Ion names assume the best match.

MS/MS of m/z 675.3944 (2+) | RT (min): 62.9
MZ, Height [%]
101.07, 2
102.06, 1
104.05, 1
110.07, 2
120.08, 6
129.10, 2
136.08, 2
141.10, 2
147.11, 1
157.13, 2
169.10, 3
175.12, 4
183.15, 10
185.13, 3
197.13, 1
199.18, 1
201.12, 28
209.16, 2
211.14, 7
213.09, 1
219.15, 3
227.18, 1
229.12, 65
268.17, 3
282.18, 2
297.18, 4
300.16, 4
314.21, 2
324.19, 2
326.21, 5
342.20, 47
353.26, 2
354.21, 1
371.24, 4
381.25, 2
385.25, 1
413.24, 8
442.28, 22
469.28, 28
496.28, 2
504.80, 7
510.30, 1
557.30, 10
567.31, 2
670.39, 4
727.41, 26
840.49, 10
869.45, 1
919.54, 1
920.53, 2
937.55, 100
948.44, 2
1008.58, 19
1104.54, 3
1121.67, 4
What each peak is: {"141.10": "int(AP-CO)", "157.13": "int(LA-CO)", "169.10": "int(AP)", "175.12": "y1", "183.15": "int(PL-CO)", "185.13": "int(LA)", "197.13": "int(PV)", "199.18": "int(LL-CO)", "201.12": "a2", "211.14": "int(PL)", "227.18": "int(LL)", "229.12": "b2", "268.17": "int(PLG)", "282.18": "int(LAP)", "300.16": "int(IDA)", "314.21": "a3", "324.19": "b3-H2O", "342.20": "b3", "354.21": "y3-NH3", "371.24": "y3", "381.25": "int(PLGI)", "385.25": "a4", "413.24": "b4", "442.28": "y4", "469.28": "y9^2", "496.28": "y10-NH3^2", "504.80": "y10^2", "510.30": "b5", "557.30": "y5", "567.31": "int(PLGIDA)", "670.39": "y6", "727.41": "y7", "840.49": "y8", "919.54": "y9-H2O", "920.53": "y9-NH3", "937.55": "y9", "1008.58": "y10", "1121.67": "y11"}
Best match: DLLAPLGIDAPVR (0.99)
PTMs: none
Calculated mass: 1348.7715 Da
Error: +2.1 ppm
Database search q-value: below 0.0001
Source protein: UDP-N-acetylmuramoyl-L-alanyl-D-glutamate--2,6-diaminopimelate ligase (murE, Q7N142)
Position in protein: 8-20
Species: Photorhabdus laumondii
Precursor neutral mass: 1348.774 Da

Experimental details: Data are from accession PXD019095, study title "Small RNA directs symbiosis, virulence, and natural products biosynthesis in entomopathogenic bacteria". The sample under study is from Photorhabdus laumondii. Digest: trypsin. Measured on Q Exactive.